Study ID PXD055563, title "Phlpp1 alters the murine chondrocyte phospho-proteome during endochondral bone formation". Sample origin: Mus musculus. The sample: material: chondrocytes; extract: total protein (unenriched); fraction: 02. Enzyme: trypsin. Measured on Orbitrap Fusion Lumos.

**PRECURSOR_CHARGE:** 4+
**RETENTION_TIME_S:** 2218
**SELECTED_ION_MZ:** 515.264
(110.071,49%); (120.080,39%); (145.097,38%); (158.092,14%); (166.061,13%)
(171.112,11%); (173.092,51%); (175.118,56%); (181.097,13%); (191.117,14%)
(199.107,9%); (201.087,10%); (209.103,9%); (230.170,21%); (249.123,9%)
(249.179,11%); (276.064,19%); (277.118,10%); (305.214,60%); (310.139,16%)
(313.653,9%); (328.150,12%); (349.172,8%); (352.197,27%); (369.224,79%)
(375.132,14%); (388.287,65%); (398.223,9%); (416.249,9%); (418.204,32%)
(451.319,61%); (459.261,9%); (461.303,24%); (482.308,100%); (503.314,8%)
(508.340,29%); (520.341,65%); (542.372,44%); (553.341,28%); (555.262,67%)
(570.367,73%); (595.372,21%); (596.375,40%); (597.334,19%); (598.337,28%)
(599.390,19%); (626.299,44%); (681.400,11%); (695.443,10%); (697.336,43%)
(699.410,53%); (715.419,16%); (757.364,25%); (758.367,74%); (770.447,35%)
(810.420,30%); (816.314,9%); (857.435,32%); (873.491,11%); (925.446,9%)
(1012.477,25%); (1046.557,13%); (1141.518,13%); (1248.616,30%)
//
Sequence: K[TMTpro]HEAFESDLAAHQDR [0.95]; [TMTpro]-KHEAFESDLAAHQDR [0.05]
Same sequence; the site is what is uncertain.
PTMs: a TMTpro tag on K1
Formula: C82[13C]7H137N25[15N]2O29
Calculated mass: 2057.0251 Da
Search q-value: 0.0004
Peak annotations, assuming the first: {"y1": 175.118, "y3": 418.204, "y4": 555.262, "y5": 626.299, "y5²⁺": 313.653, "y6": 697.336, "y6²⁺": 349.172, "y7": 810.420, "y8": 925.446, "y9": 1012.477, "y10": 1141.518, "b2": 570.367, "b3": 699.410, "b4": 770.447, "b5²⁺": 459.261, "b6": 1046.557, "b8": 1248.616, "y1-NH3": 158.092, "b2-NH3": 553.341, "b3-H2O": 681.400, "a2": 542.372, "H immonium": 110.071, "F immonium": 120.080, "cleaved tag": 305.214}